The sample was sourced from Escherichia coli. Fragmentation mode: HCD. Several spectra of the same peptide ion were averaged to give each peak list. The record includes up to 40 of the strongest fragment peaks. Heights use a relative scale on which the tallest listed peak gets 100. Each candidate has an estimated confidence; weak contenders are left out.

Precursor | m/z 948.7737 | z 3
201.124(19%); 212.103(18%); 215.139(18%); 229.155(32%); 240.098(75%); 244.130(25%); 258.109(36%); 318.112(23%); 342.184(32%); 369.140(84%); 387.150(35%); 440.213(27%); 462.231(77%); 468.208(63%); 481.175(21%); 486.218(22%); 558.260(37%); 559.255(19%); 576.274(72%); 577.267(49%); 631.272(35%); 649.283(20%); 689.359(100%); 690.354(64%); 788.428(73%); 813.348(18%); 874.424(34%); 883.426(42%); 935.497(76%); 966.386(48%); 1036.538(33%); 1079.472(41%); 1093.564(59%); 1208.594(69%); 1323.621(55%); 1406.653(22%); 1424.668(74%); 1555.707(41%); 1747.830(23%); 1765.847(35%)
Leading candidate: EQEVYMGEIPLMTDN[Deamidated]GTFVINGTER 99%
Chemical formula: C122H190N30O44S2; Monoisotopic mass: 2843.2994 Da; Intensity explained: 88%; Protein: DNA-directed RNA polymerase subunit beta (rpoB, P0A8V2); Taxon: Escherichia coli; Order not shown by the fragments: E1-Q2, M6-E8, P10-L11, G22-R25
Fragment assignments: 240.098 b2-H2O, 258.109 b2, 318.112 int(MGE), 342.184 int(PLM), 369.140 b3-H2O, 387.150 b3, 462.231 y4, 468.208 b4-H2O, 481.175 int(YMGE), 486.218 b4, 558.260 y5-H2O, 559.255 y5-H2O 13C, 576.274 y5, 631.272 b5-H2O, 649.283 b5, 689.359 y6, 690.354 y6 13C, 788.428 y7, 874.424 y16-H2O^2, 883.426 y16^2, 935.497 y8, 966.386 b8, 1036.538 y9, 1079.472 b9, 1093.564 y10, 1208.594 y11, 1323.621 y12, 1406.653 y13-H2O, 1424.668 y13, 1555.707 y14, 1747.830 y16-H2O, 1765.847 y16